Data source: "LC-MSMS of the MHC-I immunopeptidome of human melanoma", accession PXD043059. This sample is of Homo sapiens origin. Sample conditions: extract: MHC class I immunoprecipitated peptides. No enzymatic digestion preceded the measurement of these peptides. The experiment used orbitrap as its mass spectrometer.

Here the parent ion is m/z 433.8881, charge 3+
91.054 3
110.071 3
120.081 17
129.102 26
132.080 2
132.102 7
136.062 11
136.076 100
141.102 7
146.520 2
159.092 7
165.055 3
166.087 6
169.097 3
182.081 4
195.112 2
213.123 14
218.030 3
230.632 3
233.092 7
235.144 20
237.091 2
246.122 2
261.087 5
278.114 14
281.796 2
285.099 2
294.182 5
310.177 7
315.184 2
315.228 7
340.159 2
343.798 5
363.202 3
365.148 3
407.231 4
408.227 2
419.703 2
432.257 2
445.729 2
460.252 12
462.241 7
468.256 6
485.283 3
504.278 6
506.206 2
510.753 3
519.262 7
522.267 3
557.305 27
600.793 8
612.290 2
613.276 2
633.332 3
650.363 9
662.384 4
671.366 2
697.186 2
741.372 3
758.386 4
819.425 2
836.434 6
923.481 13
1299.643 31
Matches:
1. VYNSWKNNKF - 0.99
Mods: none | Theoretical neutral mass: 1298.6408 Da | Bonds covered: 9 of 9 | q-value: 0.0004 | From protein: ATP-dependent RNA helicase DHX8 (DHX8, Q14562) | Taxon: Homo sapiens | Precursor neutral mass: 1298.642 Da | Order taken from the database: none
Fragment ions:
y1+ 166.09
y2+ 294.18
y3+ 408.23
y4+ 522.27
y5+ 650.36
y6+ 836.43
y7+ 923.48
y7++ 462.24
y8++ 519.26
y9++ 600.79
y5-NH3+ 633.33
y6-NH3+ 819.43
y8-NH3++ 510.75
a2+ 235.14
parent+ 1299.64
internal YN 278.11
internal WK 315.18
internal YNS 365.15
internal KNNK 485.28
imm. F 120.08
imm. Y 136.08
imm. W 159.09